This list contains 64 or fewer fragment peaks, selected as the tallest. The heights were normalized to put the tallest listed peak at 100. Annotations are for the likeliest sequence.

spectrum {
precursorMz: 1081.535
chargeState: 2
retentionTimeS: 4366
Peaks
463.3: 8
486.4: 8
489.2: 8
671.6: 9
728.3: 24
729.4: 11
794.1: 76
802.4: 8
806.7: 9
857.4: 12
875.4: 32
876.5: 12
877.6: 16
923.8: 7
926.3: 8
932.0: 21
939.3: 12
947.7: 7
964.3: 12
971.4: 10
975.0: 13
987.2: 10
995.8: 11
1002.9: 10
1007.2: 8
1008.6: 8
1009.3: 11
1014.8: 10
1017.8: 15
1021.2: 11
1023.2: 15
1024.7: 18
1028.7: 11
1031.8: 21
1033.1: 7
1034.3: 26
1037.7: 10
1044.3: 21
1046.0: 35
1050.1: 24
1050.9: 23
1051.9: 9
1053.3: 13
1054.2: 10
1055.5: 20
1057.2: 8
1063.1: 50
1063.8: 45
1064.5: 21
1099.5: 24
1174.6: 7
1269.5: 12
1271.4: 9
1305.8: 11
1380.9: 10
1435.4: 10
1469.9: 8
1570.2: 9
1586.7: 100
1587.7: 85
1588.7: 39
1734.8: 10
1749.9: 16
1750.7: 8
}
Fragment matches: 486.4 (y5+), 728.3 (y8+), 857.4 (y9+), 1099.5 (y11+), 1586.7 (y15+), 794.1 (y15++), 1749.9 (y16+), 875.4 (y16++), 932.0 (y17++), 964.3 (b7+), 1063.8 (b8+), 1305.8 (b10+), 1174.6 (b9-H2O+), 729.4 (y8+ isotope), 1587.7 (y15+ isotope)
ID: WLLYPM(diox)QVELEGGQGPGQK
P(correct): 85%
Chemical formula: C97H148N24O30S | Calculated mass: 2161.0514 Da | Share of listed intensity explained: 42% | Backbone bonds with an ion: 8 of 18 | Protein match: Integrin alpha-7 (ITGA7, Q13683) | Location: 918-936 | Measured neutral mass: 2161.055 Da | Order taken from the database: W1-L2, P5-Q7, E9-L10, G12-Q14, G15-K19

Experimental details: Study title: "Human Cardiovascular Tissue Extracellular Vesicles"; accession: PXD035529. Digestion: trypsin. The spectra come from Orbitrap Fusion Lumos, and fragmentation was by CID. Fragment m/z values are accurate only to about 0.5.